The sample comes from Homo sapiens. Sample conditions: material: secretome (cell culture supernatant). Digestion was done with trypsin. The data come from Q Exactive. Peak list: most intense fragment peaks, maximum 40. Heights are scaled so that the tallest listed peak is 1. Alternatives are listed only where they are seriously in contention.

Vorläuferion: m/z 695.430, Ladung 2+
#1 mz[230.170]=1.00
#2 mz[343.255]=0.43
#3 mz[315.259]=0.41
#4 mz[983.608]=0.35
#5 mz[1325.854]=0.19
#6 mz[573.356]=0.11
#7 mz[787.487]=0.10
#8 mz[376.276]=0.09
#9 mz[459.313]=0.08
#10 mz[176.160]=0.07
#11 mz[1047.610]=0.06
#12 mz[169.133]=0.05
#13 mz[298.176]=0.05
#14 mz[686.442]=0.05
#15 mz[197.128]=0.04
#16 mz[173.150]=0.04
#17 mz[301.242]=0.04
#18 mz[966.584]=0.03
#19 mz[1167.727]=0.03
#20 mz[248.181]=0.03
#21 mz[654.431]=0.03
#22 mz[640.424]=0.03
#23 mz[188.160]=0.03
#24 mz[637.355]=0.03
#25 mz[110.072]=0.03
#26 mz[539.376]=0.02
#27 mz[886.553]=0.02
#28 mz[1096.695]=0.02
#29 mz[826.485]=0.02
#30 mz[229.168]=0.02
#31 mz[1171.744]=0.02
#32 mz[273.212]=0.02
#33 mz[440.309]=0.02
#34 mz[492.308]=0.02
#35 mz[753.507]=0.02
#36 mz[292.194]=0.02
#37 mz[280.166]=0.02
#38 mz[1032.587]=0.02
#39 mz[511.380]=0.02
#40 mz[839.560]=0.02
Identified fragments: 376.28 y1, 637.36 y3, 1047.61 y7, 343.26 b1, 440.31 b2, 539.38 b3, 640.42 b4, 753.51 b5, 459.31 y2-CH4SO, 573.36 y3-CH4SO, 686.44 y4-CH4SO, 787.49 y5-CH4SO, 886.55 y6-CH4SO, 983.61 y7-CH4SO, 315.26 a1, 511.38 a3, 280.17 internal-PVT-H2O, 298.18 internal-PVT, 230.17 intact tag
Candidate: (+229.16)-IPVTLNM(+15.99)K(+229.16)
Match probability: 99%
PTMs: a TMT 6/10/11-plex tag on the N-terminus, oxidation on M7 and a TMT 6/10/11-plex tag on K8; Formula: C57[13C]8H114N12[15N]2O16S; Intensity explained: 78%; Organism: Homo sapiens; Observed mass: 1388.845 Da; Order not fixed by the main ion series: N6-M7